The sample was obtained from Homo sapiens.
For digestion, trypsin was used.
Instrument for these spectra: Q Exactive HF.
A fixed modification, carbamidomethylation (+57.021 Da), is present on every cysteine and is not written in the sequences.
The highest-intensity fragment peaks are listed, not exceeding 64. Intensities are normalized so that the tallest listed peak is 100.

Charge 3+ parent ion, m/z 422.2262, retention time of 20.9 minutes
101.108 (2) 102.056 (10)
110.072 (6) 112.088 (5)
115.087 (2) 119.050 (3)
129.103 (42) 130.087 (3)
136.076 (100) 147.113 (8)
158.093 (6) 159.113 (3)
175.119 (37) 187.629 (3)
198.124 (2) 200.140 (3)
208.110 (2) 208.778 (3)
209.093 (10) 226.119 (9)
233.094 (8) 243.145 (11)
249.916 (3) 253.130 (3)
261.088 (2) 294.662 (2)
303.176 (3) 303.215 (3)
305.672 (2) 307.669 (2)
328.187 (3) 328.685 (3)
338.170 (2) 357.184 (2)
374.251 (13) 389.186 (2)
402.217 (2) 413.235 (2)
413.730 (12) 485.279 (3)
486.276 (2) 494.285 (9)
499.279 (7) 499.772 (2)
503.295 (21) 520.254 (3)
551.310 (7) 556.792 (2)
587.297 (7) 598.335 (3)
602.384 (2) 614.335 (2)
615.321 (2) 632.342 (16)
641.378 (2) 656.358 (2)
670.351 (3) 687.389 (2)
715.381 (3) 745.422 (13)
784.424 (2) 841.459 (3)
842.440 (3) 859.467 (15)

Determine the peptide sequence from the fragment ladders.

Precursor record: m/z 422.2262 | charge 3+ | neutral mass 1263.657 Da.

y series read C-terminus first; origin at water plus a proton (19.018):
y1 175.119: +156.101 = R
y2 303.215: +128.096 = K
y3 374.251: +71.036 = A
y4 503.295: +129.044 = E
y5 632.342: +129.047 = E
y6 745.422: +113.080 = L/I
y7 859.467: +114.045 = N
How far from the last y ion to MH+? 405.20 = an open gap

Together the steps give [gap 405.20]NLEEAKR, with each open stretch written as its mass. L = Leu or Ile.

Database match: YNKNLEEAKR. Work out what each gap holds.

Gap 405.20 -> YNK (405.201)
Calculated mass 1263.657 Da; observed 1263.657 Da.

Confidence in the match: 99%
What each peak is:
175.119	y1
303.215	y2
374.251	y3
187.629	y3²⁺
503.295	y4
632.342	y5
745.422	y6
859.467	y7
494.285	y8²⁺
551.310	y9²⁺
520.254	b4
158.093	y1-NH3
485.279	y4-H2O
486.276	y4-NH3
243.145	y4-H2O²⁺
614.335	y5-H2O
307.669	y5-H2O²⁺
841.459	y7-H2O
842.440	y7-NH3
261.088	b2-NH3
389.186	b3-NH3
615.321	b5-H2O
200.140	internal-AK
101.108	imm. K
102.056	imm. E
112.088	imm. R-NH3
136.076	imm. Y